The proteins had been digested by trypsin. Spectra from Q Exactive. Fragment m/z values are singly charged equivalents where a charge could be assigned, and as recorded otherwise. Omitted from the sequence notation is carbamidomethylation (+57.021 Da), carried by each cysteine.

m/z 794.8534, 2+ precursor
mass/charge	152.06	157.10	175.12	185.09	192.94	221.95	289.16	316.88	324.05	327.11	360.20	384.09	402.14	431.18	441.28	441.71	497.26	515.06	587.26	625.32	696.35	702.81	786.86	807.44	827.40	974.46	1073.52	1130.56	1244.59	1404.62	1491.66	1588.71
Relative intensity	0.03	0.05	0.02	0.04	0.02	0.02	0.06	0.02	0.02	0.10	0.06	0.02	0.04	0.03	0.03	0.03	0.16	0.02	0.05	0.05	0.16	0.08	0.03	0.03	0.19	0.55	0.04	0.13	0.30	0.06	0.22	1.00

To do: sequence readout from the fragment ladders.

The neutral mass calculated from the precursor m/z 794.8534 and charge 2+ is 1587.692 Da.

y ions in order from the C-terminus, measured from water plus a proton (19.018):
y1 175.12: +156.10 = R
y2 289.16: +114.04 = N
y3 360.20: +71.04 = A
y4 497.26: +137.06 = H
y5 625.32: +128.06 = Q
y6 696.35: +71.03 = A
y7 827.40: +131.05 = M
y8 974.46: +147.06 = F
y9 1073.52: +99.06 = V
y10 1130.56: +57.04 = G
y ion 1244.59: +114.03 = tentatively N, or G + G
y ion 1404.62: +160.03 = C(+57.02)
y ion 1491.66: +87.04 = S
Last y ion to whole peptide (MH+): 97.04 = P

From a start of one proton (1.007), the b ions read from the N-terminal end:
b2 185.09: +184.08 = possibly P + S
b4 402.14: +217.05 = possibly C(+57.02) + G

Between the cleavages of b 402.14 and y 1244.59, by the precursor mass: 57.02 = G
Between the cleavages of b 402.14 and y 1130.56, by the precursor mass: 57.01 = G

matched_peptide = PSCGGGVFMAQHANR; calculated_mass = 1587.703 Da.

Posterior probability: 0.90
Explained peaks: 157.10 is a2; 175.12 is y1; 185.09 is b2; 289.16 is y2; 327.11 is b3-H2O; 360.20 is y3; 402.14 is b4; 497.26 is y4; 625.32 is y5; 696.35 is y6; 702.81 is y13^2; 827.40 is y7; 974.46 is y8; 1073.52 is y9; 1130.56 is y10; 1244.59 is y12; 1404.62 is y13; 1491.66 is y14; 1588.71 is prec